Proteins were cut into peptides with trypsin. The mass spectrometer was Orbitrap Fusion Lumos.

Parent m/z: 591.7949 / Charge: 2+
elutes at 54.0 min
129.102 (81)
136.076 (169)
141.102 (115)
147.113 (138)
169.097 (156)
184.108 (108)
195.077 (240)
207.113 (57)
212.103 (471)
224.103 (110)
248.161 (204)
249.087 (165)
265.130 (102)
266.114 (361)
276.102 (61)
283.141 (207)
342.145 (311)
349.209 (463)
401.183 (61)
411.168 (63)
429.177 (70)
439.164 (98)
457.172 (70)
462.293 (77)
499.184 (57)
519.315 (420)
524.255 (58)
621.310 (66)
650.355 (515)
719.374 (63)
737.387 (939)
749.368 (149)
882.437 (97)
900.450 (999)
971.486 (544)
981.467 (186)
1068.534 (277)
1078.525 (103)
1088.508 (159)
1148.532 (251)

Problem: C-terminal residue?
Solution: Lysine [K].

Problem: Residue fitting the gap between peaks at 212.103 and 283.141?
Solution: The step is 71.038; alanine (A) has residue mass 71.037 and matches it.

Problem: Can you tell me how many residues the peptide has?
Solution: Length: 11 residues.

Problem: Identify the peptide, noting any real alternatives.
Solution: NPAYSMGITTK
Estimated confidence: 0.99
Alternatives: none close

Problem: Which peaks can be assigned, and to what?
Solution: 129.10 [y1-H2O]; 136.08 [immonium Y]; 141.10 [internal-PA-CO]; 147.11 [y1]; 169.10 [internal-PA]; 184.11 [a2]; 195.08 [b2-NH3]; 212.10 [b2]; 248.16 [y2]; 265.13 [b3-H2O]; 266.11 [b3-NH3]; 276.10 [internal-SMG]; 283.14 [b3]; 349.21 [y3]; 429.18 [b4-NH3]; 439.16 [internal-YSMG]; 462.29 [y4]; 519.32 [y5]; 650.36 [y6]; 719.37 [y7-H2O]; 737.39 [y7]; 882.44 [y8-H2O]; 900.45 [y8]; 971.49 [y9]; 1068.53 [y10]

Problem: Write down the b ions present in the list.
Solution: b2 and b3.

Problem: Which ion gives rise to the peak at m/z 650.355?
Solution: What appears at m/z 650.355 is y6, namely the last 6 residues (MGITTK), charge 1+.

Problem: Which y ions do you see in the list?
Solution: y1, y2, y3, y4, y5, y6, y7, y8, y9 and y10.